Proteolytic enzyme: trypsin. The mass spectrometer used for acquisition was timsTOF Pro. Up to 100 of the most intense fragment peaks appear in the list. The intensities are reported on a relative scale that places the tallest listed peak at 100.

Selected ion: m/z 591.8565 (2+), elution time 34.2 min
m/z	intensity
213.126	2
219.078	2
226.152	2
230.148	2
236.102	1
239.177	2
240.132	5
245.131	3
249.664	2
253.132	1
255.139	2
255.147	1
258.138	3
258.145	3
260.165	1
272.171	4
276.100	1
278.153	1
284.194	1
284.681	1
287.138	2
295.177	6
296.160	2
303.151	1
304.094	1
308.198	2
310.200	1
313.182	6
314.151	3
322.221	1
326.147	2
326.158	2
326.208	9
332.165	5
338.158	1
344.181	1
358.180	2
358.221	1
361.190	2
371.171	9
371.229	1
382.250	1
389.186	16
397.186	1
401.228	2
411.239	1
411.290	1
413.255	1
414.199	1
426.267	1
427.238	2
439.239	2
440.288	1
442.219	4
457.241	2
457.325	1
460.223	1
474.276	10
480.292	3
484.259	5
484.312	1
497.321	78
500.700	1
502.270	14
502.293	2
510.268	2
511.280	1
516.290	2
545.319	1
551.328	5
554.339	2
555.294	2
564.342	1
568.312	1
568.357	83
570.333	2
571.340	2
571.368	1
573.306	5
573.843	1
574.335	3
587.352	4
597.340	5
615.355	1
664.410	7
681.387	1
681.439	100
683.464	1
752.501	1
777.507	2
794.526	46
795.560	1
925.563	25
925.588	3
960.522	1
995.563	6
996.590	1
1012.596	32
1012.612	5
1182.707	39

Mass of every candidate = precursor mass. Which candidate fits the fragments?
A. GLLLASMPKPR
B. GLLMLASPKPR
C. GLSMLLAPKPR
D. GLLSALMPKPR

Answer: C
Matched ions (b and y): 4 for A, 4 for B, 12 for C and 5 for D.

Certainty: 99%
Matched peaks: 219.078 (SM internal), 230.148 (a3), 240.132 (b3-H2O), 245.131 (ML internal), 255.147 (y2-NH3), 258.145 (b3), 272.171 (y2), 284.681 (y5++), 314.151 (LSM-H2O internal), 332.165 (LSM internal), 361.190 (a4), 371.171 (b4-H2O), 389.186 (b4), 474.276 (a5), 480.292 (y4-NH3), 484.259 (b5-H2O), 497.321 (y4), 502.270 (b5), 551.328 (y5-NH3), 554.339 (y10-H2O++), 568.357 (y5), 597.340 (b6-H2O), 615.355 (b6), 664.410 (y6-NH3), 681.439 (y6), 777.507 (y7-NH3), 794.526 (y7), 925.563 (y8), 995.563 (y9-NH3), 1012.596 (y9), 1182.707 (prec)